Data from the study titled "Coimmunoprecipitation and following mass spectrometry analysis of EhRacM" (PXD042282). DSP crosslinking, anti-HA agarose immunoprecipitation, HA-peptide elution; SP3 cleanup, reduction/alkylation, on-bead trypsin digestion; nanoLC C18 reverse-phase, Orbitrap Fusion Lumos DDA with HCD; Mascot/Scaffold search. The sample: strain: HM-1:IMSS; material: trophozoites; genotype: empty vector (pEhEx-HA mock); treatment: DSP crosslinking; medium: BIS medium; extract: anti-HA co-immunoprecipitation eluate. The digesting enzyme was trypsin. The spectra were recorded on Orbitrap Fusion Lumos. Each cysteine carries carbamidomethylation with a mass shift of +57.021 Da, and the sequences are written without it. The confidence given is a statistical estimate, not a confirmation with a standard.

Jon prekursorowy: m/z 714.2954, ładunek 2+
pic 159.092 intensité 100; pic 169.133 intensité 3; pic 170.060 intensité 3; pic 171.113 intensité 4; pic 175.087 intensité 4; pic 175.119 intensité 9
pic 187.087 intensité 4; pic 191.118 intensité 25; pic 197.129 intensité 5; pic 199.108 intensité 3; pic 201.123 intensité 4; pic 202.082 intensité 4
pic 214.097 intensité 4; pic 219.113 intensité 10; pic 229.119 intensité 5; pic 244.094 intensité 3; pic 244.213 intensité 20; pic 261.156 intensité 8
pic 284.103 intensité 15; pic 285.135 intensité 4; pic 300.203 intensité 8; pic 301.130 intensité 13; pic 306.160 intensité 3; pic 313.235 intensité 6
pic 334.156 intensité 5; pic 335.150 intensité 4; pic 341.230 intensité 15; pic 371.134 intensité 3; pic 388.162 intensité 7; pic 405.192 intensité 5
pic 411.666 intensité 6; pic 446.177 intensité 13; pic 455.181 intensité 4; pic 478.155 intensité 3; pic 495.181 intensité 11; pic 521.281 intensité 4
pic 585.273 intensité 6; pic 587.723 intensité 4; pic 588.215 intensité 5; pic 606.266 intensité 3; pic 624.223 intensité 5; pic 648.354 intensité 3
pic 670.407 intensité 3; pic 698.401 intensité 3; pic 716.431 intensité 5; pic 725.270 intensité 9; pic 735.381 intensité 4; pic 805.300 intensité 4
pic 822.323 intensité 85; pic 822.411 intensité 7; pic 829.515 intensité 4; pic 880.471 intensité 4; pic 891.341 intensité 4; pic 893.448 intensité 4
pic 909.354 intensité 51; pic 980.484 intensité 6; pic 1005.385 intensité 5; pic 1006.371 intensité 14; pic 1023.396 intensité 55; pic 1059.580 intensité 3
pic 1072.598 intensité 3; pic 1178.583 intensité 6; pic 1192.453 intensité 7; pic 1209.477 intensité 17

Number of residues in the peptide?
It contains 11 residues.

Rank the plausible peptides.
AFWNSPTECCR
Probability: 0.99

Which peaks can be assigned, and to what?
Imm-W 159.092, internal PT-CO 171.113, y1 175.119, a2 191.118, internal PT 199.108, internal NS 202.082, b2 219.113, internal WN 301.130, internal FW-CO 306.160, internal FW 334.156, y2 335.150, internal WNS 388.162, b3 405.192, y6^2 411.666, y7-H2O^2 446.177, y7^2 455.181, y3-NH3 478.155, y3 495.181, b5 606.266, y4 624.223, y5 725.270, y6-NH3 805.300, y6 822.323, y7-H2O 891.341, y7 909.354, y8-H2O 1005.385, y8-NH3 1006.371, y8 1023.396, y9-NH3 1192.453, y9 1209.477

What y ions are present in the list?
y1, y2, y3, y4, y5, y6, y7, y8 and y9.